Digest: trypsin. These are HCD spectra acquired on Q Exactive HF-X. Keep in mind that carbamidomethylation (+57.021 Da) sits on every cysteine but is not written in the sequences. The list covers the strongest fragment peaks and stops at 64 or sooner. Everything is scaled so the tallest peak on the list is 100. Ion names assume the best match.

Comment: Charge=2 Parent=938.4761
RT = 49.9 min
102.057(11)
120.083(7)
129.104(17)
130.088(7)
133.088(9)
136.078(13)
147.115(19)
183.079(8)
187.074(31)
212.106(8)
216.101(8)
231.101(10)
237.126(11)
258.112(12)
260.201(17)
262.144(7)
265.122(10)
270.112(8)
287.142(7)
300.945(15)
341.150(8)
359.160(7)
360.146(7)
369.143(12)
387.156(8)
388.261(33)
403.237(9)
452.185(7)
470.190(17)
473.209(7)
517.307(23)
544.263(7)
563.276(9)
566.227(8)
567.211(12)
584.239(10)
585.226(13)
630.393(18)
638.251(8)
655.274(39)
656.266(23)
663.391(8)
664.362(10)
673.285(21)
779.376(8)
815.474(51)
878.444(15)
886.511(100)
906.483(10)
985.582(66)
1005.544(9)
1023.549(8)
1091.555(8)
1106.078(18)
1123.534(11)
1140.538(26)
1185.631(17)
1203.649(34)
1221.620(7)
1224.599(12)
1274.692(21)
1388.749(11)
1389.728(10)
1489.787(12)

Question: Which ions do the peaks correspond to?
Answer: 102.057: a1 | 129.104: y1-18 | 130.088: y1-17 | 147.115: y1 | 183.079: b2-18 | 187.074: internal-GE | 216.101: internal-TN | 231.101: internal-ET | 258.112: b3 | 260.201: y2 | 287.142: internal-TNA | 359.160: a4 | 369.143: b4-18 | 387.156: b4 | 388.261: y4 | 470.190: b5-18 | 517.307: y5 | 584.239: b6-18 | 585.226: b6-17 | 630.393: y6 | 655.274: b7-18 | 656.266: b7-17 | 673.285: b7 | 815.474: y8 | 886.511: y9 | 985.582: y10 | 1203.649: y11 | 1274.692: y12 | 1388.749: y13 | 1489.787: y14

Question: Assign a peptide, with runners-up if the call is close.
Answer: EAGETNAW(diox)VAGQIEGALK, 0.90

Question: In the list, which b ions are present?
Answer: b3, b4 and b7.

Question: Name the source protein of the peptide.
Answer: Triosephosphate isomerase (tpiA, A0A2R7ZY68, Carnobacterium divergens), residues 135 to 152.